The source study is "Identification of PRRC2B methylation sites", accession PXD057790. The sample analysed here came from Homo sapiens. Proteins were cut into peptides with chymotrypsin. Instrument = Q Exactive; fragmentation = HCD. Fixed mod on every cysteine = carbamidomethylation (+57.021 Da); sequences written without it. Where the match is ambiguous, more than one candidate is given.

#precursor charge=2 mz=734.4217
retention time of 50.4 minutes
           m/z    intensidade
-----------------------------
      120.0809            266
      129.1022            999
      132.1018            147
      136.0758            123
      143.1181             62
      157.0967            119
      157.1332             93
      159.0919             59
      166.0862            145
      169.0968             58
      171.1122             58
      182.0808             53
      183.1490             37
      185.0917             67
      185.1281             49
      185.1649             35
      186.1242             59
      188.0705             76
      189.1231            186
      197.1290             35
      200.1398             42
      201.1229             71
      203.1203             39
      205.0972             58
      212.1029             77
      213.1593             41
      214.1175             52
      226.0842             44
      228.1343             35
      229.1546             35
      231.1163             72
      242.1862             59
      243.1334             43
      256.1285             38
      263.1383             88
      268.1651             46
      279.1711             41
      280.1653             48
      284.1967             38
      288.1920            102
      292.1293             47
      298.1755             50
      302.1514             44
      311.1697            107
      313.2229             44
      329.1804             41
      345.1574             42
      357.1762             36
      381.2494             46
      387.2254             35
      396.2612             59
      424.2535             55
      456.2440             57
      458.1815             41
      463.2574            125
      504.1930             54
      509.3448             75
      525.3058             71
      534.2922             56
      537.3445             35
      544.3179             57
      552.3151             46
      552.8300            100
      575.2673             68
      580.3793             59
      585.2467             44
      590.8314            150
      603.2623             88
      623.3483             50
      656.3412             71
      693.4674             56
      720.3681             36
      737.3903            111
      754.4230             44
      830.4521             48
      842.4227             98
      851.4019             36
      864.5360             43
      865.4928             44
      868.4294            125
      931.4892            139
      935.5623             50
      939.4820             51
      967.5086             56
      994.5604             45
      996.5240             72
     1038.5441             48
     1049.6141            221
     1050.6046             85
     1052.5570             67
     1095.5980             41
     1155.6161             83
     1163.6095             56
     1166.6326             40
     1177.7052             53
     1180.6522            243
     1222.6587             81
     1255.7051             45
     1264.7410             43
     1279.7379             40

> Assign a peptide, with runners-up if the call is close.
  ALKPGLIGNANMVGL	very strong, 99%

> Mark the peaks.
132.1018 (y1) | 189.1231 (y2) | 288.1920 (y3) | 1155.6161 (y12) | 185.1281 (b2) | 313.2229 (b3) | 580.3793 (b6) | 693.4674 (b7) | 864.5360 (b9) | 935.5623 (b10) | 1049.6141 (b11) | 525.3058 (b11++) | 1180.6522 (b12) | 590.8314 (b12++) | 1279.7379 (b13) | 171.1122 (y2-H2O) | 424.2535 (b9-NH3++) | 1163.6095 (b12-NH3) | 157.1332 (a2) | 268.1651 (internal PGL) | 284.1967 (internal GLI) | 345.1574 (internal NMV) | 381.2494 (internal PGLI) | 396.2612 (internal LKPG) | 552.3151 (internal PGLIGN)

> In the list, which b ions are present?
b2, b3, b6, b7, b9, b10, b11, b12 and b13.

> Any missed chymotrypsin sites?
2; cleavage was missed after L2 and L6.

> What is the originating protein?
U4/U6 small nuclear ribonucleoprotein Prp3 (PRPF3, O43395), residues 218 to 232.